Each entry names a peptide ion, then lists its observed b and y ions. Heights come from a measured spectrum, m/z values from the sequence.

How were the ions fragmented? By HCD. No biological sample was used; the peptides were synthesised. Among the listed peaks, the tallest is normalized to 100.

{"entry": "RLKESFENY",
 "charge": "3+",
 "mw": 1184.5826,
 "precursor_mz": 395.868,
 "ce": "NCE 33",
 "mz_array": [182.08,264.17,270.19,307.68,381.22,398.29,445.74,502.76,527.33,614.36,761.43],
 "intensity_array": [100,25,60,30,21,49,20,12,50,43,8],
 "annotation": ["y1","b4^2","b2","b5^2","b6^2","b3","b7^2","b8^2","b4","b5","b6"]}

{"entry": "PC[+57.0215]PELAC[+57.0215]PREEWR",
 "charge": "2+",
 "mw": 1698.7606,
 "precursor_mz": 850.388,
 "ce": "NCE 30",
 "mz_array": [175.12,258.09,361.20,484.19,490.24,608.80,721.85,801.86,1339.58,1525.66],
 "intensity_array": [26,57,100,9,8,29,42,17,46,6],
 "annotation": ["y1","b2","y2","b4","y3","y9^2","y11^2","y12^2","b11","b12"]}

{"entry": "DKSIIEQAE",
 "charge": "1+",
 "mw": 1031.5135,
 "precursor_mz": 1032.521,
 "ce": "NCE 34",
 "mz_array": [148.06,219.10,244.13,331.16,347.16,444.25,476.20,557.33,589.28,686.37,702.37,814.43,885.47,917.49],
 "intensity_array": [14,17,78,74,24,100,7,49,11,25,2,24,19,5],
 "annotation": ["y1","y2","b2","b3","y3","b4","y4","b5","y5","b6","y6","b7","b8","y8"]}

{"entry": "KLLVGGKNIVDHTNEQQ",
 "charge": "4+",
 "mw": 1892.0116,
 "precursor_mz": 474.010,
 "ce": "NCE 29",
 "mz_array": [147.08,242.19,355.27,405.76,425.59,454.34,459.27,462.31,497.29,511.36,511.84,540.30,551.28,568.38,569.35,582.99,637.88,696.48,745.43,809.95],
 "intensity_array": [100,11,17,11,5,14,6,20,49,3,3,87,2,3,7,39,13,17,12,42],
 "annotation": ["y1","b2","b3","b8^2","b12^3","b4","b13^3","b9^2","b14^3","b5","b10^2","b15^3","y15^3","b6","b11^2","b16^3","b12^2","b7","b14^2","b15^2"]}

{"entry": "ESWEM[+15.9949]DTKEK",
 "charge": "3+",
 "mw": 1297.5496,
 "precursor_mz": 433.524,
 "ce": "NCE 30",
 "mz_array": [147.11,202.63,217.08,253.15,276.16,310.67,384.18,404.25,448.71,505.30,541.74,585.26,620.33,767.36,896.40],
 "intensity_array": [52,2,11,100,35,16,84,26,88,49,56,16,68,35,35],
 "annotation": ["y1","y3^2","b2","y4^2","y2","y5^2","y6^2","y3","y7^2","y4","y8^2","y9^2","y5","y6","y7"]}

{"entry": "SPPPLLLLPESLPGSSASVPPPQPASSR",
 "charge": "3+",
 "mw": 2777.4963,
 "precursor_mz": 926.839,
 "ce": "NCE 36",
 "mz_array": [175.12,185.09,323.17,371.70,420.22,420.22,468.75,517.27,605.37,718.45,742.38,831.53,839.44,936.49,1035.56,1122.59,1144.66,1193.63,1257.75],
 "intensity_array": [4,4,2,6,25,25,12,14,4,8,18,13,12,100,2,8,5,2,12],
 "annotation": ["y1","b2","y6^2","y7^2","y4","y8^2","y9^2","y5","b6","b7","y7","b8","y8","y9","y10","y11","b11","y12","b12"]}

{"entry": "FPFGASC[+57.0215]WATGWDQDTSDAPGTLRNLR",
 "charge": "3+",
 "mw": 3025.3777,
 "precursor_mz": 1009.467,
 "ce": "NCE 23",
 "mz_array": [175.12,245.13,386.74,392.20,449.22,463.78,499.30,520.26,607.29,650.85,767.32,772.39,829.91,922.95,951.46,953.40,997.59,1001.98,1037.50,1130.54,1210.56,1254.07,1289.59,1318.10,1391.64,1440.16,1483.61],
 "intensity_array": [8,28,3,15,8,12,100,15,5,25,6,24,10,4,17,6,5,24,23,11,14,26,12,27,30,5,5],
 "annotation": ["y1","b2","y6^2","b3","b4","y8^2","y9^2","b5","b6","y12^2","b7","y14^2","y15^2","y16^2","y17^2","b8","y9","y18^2","y19^2","y20^2","y21^2","y22^2","y23^2","y24^2","y25^2","y26^2","b13"]}

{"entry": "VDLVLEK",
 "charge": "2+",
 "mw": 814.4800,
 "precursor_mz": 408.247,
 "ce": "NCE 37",
 "mz_array": [147.11,215.10,276.16,328.19,389.24,488.31,601.39,716.42],
 "intensity_array": [72,37,68,100,88,30,19,24],
 "annotation": ["y1","b2","y2","b3","y3","y4","y5","y6"]}

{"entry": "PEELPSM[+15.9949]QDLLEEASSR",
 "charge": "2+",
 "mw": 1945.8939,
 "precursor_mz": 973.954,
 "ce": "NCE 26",
 "mz_array": [175.12,227.10,262.15,349.18,356.15,420.22,469.23,549.26,566.28,653.31,678.31,691.32,739.84,791.39,796.39,800.35,860.91,904.47,925.43,928.41,1019.50,1043.44,1147.56,1156.52,1269.60,1294.59,1381.63,1398.65,1478.68,1527.69,1591.76,1598.73,1720.81],
 "intensity_array": [1,15,1,5,42,6,55,7,3,1,8,1,48,6,18,3,5,8,2,2,6,3,7,2,3,3,7,2,100,3,7,2,3],
 "annotation": ["y1","b2","y2","y3","b3","y4","b4","y5","b5","b6","y6","y12^2","y13^2","y7","y14^2","b7","y15^2","y8","y16^2","b8","y9","b9","y10","b10","b11","y11","y12","b12","y13","b13","y14","b14","y15"]}

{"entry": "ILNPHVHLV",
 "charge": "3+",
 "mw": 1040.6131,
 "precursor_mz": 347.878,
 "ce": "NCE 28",
 "mz_array": [118.09,227.18,231.17,302.68,341.22,351.21,368.23,406.23,408.23,464.77,467.30,575.33,604.36,674.40,701.41,811.46,815.45],
 "intensity_array": [9,9,22,29,2,100,44,8,16,9,23,2,21,3,70,4,3],
 "annotation": ["y1","b2","y2","y5^2","b3","y6^2","y3","b7^2","y7^2","y8^2","y4","b5","y5","b6","y6","b7","y7"]}

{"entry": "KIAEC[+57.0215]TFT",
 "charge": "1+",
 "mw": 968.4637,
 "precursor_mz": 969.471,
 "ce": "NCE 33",
 "mz_array": [242.19,267.13,313.22,368.18,442.27,528.21,602.30,703.34,850.41],
 "intensity_array": [31,19,51,18,64,16,64,61,100],
 "annotation": ["b2","y2","b3","y3","b4","y4","b5","b6","b7"]}

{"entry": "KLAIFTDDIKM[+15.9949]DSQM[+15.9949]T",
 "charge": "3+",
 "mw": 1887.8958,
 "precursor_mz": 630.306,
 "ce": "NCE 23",
 "mz_array": [120.07,242.19,267.10,313.22,395.16,426.31,573.38,704.36,747.88,789.45,811.91,885.43,904.48,1017.56],
 "intensity_array": [26,8,52,6,6,16,10,21,27,9,100,35,33,16],
 "annotation": ["y1","b2","y2","b3","y3","b4","b5","b12^2","b13^2","b7","b14^2","b15^2","b8","b9"]}